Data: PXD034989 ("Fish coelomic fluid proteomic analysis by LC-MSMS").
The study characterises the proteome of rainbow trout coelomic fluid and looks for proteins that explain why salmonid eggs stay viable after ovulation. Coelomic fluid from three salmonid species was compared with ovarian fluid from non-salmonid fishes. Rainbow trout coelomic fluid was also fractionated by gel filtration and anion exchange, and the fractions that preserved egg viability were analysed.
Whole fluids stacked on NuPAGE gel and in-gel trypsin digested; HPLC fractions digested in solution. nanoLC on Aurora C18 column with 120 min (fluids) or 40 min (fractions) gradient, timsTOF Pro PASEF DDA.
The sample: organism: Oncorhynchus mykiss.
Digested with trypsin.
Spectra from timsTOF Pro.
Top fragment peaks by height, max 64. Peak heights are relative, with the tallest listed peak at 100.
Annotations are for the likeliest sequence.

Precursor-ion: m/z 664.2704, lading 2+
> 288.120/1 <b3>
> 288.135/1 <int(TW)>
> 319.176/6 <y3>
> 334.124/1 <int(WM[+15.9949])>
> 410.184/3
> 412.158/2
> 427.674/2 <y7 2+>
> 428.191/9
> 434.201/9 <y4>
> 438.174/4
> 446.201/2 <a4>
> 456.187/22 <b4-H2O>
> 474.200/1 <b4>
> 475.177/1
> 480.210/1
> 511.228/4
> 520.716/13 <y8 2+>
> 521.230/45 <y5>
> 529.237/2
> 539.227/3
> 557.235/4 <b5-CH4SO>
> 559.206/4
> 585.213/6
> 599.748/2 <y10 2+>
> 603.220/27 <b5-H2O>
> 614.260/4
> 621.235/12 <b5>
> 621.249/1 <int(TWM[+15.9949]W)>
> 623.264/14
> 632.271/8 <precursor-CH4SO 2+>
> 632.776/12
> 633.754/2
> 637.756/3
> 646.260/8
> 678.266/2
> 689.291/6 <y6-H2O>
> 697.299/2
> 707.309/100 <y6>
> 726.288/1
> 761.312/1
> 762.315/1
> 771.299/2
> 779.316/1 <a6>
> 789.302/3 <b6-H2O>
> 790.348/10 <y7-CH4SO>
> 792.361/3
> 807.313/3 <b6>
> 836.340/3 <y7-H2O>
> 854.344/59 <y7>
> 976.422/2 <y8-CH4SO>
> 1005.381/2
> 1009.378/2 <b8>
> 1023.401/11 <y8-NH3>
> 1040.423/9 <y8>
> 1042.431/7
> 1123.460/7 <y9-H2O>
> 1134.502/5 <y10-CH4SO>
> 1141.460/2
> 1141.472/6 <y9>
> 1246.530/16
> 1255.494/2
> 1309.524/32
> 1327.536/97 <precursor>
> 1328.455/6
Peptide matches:
* EGTWM[+15.9949]WSDGSR (prob. 99%)
PTMs: oxidation on M5
Calculated monoisotopic mass: 1326.5299 Da
Mass error: -2.7 ppm
Share of listed intensity explained: 75%
Observed mass: 1326.526 Da
Stretches of unproven order: G9-R11